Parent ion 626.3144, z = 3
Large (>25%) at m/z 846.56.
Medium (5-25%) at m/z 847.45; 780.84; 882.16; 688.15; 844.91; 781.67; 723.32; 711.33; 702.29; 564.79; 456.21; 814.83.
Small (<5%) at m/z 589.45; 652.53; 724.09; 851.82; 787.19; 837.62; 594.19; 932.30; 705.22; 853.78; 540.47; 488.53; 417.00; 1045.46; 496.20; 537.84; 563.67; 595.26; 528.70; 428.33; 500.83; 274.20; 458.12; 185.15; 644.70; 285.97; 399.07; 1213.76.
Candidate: GIDGISM[Oxidation]IELDQTDVVR - 99%
PTMs: oxidation on M7 | Precursor mass error: -1.8 ppm | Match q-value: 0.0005 | Species: Bacillus subtilis | Measured neutral mass: 1875.921 Da
Peak annotations:
844.91 y15-H2O^2
711.33 y12^2
456.21 b5
589.45 y5
932.30 b9
417.00 y7^2
1045.46 b10
537.84 y9^2
274.20 y2

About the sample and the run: The analysed material came from Bacillus subtilis subsp. subtilis str. 168. Sample conditions: strain: 168; material: cells; medium: LB; extract: anti-FLAG affinity pull-down, in-gel tryptic digest. Digestion was done with trypsin. Instrument | Q Exactive Plus. Fragment tolerance: 0.5 m/z.